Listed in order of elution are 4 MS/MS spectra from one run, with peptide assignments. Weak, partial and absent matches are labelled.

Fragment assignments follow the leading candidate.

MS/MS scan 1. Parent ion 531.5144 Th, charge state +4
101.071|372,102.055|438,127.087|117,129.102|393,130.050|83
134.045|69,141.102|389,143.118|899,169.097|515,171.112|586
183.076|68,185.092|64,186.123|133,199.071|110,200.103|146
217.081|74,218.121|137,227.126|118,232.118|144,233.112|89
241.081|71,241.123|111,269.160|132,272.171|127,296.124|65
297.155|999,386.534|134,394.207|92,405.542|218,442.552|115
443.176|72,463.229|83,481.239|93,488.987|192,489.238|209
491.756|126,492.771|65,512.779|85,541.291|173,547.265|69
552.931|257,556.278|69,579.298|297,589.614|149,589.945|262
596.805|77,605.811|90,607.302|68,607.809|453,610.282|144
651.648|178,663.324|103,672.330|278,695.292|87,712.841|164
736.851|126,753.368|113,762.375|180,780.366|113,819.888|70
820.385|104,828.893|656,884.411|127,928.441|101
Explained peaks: y1 +D at 134.045 | y2 +V at 233.112 | y10 2+ at 579.298 | y10 3+ at 386.534 | y11 2+ +G at 607.809 | y11 3+ at 405.542 | y12 2+ +E at 672.330 | y13 2+ +E at 736.851 | y14 2+ +S at 780.366 | y15 2+ +P at 828.893 | y15 3+ at 552.931 | y17 2+ +AQ at 928.441 | y18 3+ +P at 651.648 | y18 4+ at 488.987 | b2 +VA at 171.112 | y12-H2O 2+ at 663.324 | y15-H2O 2+ at 819.888 | y15-NH3 2+ at 820.385 | y16-NH3 2+ at 884.411 | b8-H2O at 762.375 | a2 at 143.118 | int. AP-CO at 141.102 | int. AP at 169.097 | int. PS at 185.092 | int. SE-H2O at 199.071 | int. AQ at 200.103 | int. SE at 217.081 | int. PAQ at 297.155 | int. PAQP at 394.207 | int. PSEE at 443.176 | int. PAQPS at 481.239 | int. PAQPSE at 610.282 | Q immonium at 101.071 | E immonium at 102.055 | y18 4+ M+1 at 489.238
Proposed peptide: VAPAQPSEEGPGRKDENKVD
Est. probability: 0.99
Monoisotopic mass: 2122.0291 Da | Order not shown by the fragments: V1-A2, A4-Q5, P11-K18

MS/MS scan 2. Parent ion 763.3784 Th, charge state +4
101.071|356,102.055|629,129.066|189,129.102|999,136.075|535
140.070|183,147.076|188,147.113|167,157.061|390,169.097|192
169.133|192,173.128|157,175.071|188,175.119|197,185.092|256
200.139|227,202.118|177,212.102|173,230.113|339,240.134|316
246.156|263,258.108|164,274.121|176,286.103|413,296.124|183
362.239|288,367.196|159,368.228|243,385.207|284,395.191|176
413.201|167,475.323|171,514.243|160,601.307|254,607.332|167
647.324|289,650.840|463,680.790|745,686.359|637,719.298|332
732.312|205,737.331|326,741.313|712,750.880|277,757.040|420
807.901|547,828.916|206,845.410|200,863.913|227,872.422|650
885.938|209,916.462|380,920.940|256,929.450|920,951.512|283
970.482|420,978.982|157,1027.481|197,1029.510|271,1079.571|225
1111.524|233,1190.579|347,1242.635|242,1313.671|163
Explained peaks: y1 +R at 175.119 | y10 2+ at 601.307 | y11 2+ +V at 650.840 | y12 2+ +A at 686.359 | y13 2+ +E at 750.880 | y14 2+ +N at 807.901 | y15 2+ +E at 872.422 | y17 2+ +PV at 970.482 | y17 3+ at 647.324 | y21 2+ at 1190.579 | y25 3+ at 916.462 | b2 +SS at 175.071 | b11 at 1111.524 | y15-NH3 2+ at 863.913 | b2-H2O at 157.061 | b3-H2O at 286.103 | a2 at 147.076 | int. PAA at 240.134 | int. PAAK at 368.228 | E immonium at 102.055
Proposed peptide: SSEPAAKPEVDPVENEAVAPEFTNRNPR
Est. probability: 0.90
Monoisotopic mass: 3049.4741 Da | Order not shown by the fragments: P4-K7, P8-D11, P12-V13, A19-P27

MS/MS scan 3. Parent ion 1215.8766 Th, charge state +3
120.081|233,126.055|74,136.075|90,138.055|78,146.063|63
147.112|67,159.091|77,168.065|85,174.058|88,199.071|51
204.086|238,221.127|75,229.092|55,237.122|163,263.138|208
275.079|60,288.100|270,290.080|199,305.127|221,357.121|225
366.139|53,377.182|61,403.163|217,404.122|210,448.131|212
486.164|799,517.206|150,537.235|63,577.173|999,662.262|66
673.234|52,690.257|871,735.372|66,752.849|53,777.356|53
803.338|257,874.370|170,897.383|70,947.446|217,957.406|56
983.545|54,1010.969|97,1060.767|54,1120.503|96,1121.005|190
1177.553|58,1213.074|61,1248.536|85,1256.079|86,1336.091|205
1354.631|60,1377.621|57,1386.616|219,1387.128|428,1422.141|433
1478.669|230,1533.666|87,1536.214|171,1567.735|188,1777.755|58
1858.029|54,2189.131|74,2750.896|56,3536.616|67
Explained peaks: y1 +K at 147.112 | y6 at 735.372 | y8 +PD at 947.446 | y12 2+ at 752.849 | y19 2+ at 1120.503 | y22 2+ +SAL at 1256.079 | y23 2+ +C[Carbamidomethyl] at 1336.091 | y24 2+ +T at 1386.616 | y25 2+ +A at 1422.141 | y26 2+ +L at 1478.669 | b1 +[Acetyl]-M at 174.058 | b2 +N at 288.100 | b3 +C[Carbamidomethyl] at 448.131 | b4 +E at 577.173 | b5 +L at 690.257 | b6 +L at 803.338 | b7 +A at 874.370 | y24-H2O 2+ at 1377.621 | b5-NH3 at 673.234 | b8-H2O at 957.406 | a1 at 146.063 | a5 at 662.262 | int. NC[Carbamidomethyl] at 275.079 | int. C[Carbamidomethyl]E at 290.080 | int. C[Carbamidomethyl]EL at 403.163 | int. NC[Carbamidomethyl]E at 404.122 | int. NC[Carbamidomethyl]EL at 517.206 | Y immonium at 136.075 | y19 2+ M+1 at 1121.005 | y24 2+ M+1 at 1387.128
Proposed peptide: [Acetyl]-MNC[Carbamidomethyl]ELLATC[Carbamidomethyl]SALGYLEGDTYHKEPDC[Carbamidomethyl]LESVK
Est. probability: 0.90
Monoisotopic mass: 3644.6143 Da | Order not shown by the fragments: S10-L12, G13-T19, Y20-E23, P24-D25, C26-V30

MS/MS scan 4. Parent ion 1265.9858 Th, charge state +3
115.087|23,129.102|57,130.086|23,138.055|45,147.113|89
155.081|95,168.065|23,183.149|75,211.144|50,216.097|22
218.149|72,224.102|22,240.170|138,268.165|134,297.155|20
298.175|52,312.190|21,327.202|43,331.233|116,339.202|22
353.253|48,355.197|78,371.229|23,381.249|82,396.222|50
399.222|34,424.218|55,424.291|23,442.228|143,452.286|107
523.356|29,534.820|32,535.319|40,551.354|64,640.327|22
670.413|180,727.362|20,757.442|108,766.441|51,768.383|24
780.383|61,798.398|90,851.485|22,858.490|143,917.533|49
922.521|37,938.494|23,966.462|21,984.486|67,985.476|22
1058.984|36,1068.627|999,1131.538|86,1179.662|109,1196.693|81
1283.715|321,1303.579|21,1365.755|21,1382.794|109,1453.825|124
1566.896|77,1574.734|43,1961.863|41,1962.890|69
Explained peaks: y1 +K at 147.113 | y2 +A at 218.149 | y3 +L at 331.233 | y6 +PEI at 670.413 | y7 +S at 757.442 | y8 +T at 858.490 | y10 +PI at 1068.627 | y10 2+ at 534.820 | y11 +Q at 1196.693 | y12 +S at 1283.715 | y13 +V at 1382.794 | y14 +A at 1453.825 | y15 +L at 1566.896 | y18 2+ +PGI at 917.533 | b4 at 355.197 | b5 +S at 442.228 | b7 +PT at 640.327 | b8 +S at 727.362 | b9 +A at 798.398 | b10 +W at 984.486 | b11 +F at 1131.538 | b13 +GD at 1303.579 | b16 +SAL at 1574.734 | b20 at 1961.863 | y1-H2O at 129.102 | y1-NH3 at 130.086 | y6-NH3 2+ at 327.202 | y11-NH3 at 1179.662 | y13-NH3 at 1365.755 | b3-H2O at 224.102 | b5-H2O at 424.218 | b9-H2O at 780.383 | b10-H2O at 966.462 | int. PG at 155.081 | int. PL-CO at 183.149 | int. PL at 211.144 | int. SQ at 216.097 | int. PGI at 268.165 | int. SPL at 298.175 | int. PIT at 312.190 | int. QPI at 339.202 | int. LAVS at 371.229 | int. PGIL at 381.249 | int. LSPT at 399.222 | int. PGILA at 452.286 | int. PGILAV at 551.354 | y10 2+ M+1 at 535.319
Proposed peptide: GSPLSPTSAWFGDSALSEGNPGILAVSQPITSPEILAK isolated at M+1
Est. probability: 0.60
Not ruled out: GSPLSPTSAWFGDSALSEGN[Deamidated]PGILAVSQPITSPEILAK, probability 0.25

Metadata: Derived from Homo sapiens. Experimental condition: method: strong cation exchange fractionation; extract: strong cation exchange peptide fraction; fraction: SCX fraction 4. The spectra were recorded with HCD fragmentation.